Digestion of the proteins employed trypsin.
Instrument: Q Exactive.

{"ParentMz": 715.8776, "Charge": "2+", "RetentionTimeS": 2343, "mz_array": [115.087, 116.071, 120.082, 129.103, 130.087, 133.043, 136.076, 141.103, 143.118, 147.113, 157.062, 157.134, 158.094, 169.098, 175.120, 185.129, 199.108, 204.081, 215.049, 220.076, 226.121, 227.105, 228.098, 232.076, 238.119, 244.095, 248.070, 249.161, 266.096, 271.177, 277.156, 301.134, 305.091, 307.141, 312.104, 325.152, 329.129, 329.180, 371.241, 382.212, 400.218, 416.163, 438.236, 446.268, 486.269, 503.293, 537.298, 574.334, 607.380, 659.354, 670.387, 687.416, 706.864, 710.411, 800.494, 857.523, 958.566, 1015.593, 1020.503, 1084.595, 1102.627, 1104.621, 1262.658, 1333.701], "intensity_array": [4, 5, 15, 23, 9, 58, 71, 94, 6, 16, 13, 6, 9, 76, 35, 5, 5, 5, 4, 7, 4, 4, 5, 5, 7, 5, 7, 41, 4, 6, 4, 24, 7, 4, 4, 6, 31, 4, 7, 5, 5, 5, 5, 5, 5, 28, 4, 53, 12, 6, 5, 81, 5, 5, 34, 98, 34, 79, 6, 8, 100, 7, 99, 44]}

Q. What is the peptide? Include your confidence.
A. PAC[Carbamidomethyl]SGTGIIAGGTIR
Confidence in the match: 0.99

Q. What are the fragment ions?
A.
- 175.120: y1+ +R
- 503.293: y5+
- 574.334: y6+ +A
- 687.416: y7+ +I
- 800.494: y8+ +I
- 857.523: y9+ +G
- 958.566: y10+ +T
- 1015.593: y11+ +G
- 1102.627: y12+ +S
- 1262.658: y13+ +C[Carbamidomethyl]
- 1333.701: y14+ +A
- 169.098: b2+ +PA
- 329.129: b3+ +C[Carbamidomethyl]
- 416.163: b4+ +S
- 158.094: y1-NH3+
- 271.177: y2-NH3+
- 371.241: y3-H2O+
- 486.269: y5-NH3+
- 670.387: y7-NH3+
- 141.103: a2+
- 301.134: a3+
- 706.864: precursor-H2O++
- 157.134: internal IA-CO
- 185.129: internal IA
- 204.081: internal AC[Carbamidomethyl]-CO
- 220.076: internal C[Carbamidomethyl]S-CO
- 232.076: internal AC[Carbamidomethyl]
- 248.070: internal C[Carbamidomethyl]S
- 305.091: internal C[Carbamidomethyl]SG
- 329.180: internal GTGI
- 133.043: imm(C(cam))

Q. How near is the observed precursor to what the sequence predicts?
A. Calculation gives m/z 715.8747, hence an error of +4.1 ppm.

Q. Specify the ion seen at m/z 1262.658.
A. Identity of m/z 1262.658: y13+ - the last 13 residues (CSGTGIIAGGTIR), charge 1+.